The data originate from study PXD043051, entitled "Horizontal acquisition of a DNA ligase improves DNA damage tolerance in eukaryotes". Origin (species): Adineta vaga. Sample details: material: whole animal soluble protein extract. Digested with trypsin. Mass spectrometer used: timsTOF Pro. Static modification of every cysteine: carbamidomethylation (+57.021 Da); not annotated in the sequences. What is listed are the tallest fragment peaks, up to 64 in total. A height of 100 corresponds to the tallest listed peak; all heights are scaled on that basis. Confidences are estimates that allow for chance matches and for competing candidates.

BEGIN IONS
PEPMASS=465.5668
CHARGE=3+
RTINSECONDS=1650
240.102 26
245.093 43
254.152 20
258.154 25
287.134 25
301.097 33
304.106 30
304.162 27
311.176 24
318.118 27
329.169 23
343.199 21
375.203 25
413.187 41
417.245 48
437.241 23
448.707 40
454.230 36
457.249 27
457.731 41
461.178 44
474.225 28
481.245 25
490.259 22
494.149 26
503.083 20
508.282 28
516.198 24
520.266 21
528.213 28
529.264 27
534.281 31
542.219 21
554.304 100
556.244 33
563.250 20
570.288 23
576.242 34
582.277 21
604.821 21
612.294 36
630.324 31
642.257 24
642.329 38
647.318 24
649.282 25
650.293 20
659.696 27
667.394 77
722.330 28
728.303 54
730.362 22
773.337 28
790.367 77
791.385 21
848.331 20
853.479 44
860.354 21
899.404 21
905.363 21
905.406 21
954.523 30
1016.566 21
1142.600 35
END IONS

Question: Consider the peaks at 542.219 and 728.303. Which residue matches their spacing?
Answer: Difference 186.084, in line with tryptophan (W) (residue mass 186.079).

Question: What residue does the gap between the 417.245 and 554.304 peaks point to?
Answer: The residue matching the gap of 137.059 is histidine (H), residue mass 137.059.

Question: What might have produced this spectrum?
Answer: TSDHTWIHLER (99%)

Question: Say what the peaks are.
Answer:
304.162 y2
417.245 y3
554.304 y4
667.394 y5
853.479 y6
954.523 y7
647.318 y10²⁺
542.219 b5
728.303 b6
287.134 y2-NH3

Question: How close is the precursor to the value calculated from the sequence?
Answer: Using the theoretical m/z of 465.5652, one obtains an error of +3.4 ppm.

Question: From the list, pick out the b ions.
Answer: b5 and b6.

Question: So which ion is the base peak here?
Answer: The ion at m/z 554.304 is y4, corresponding to the last 4 residues (HLER), charge 1+.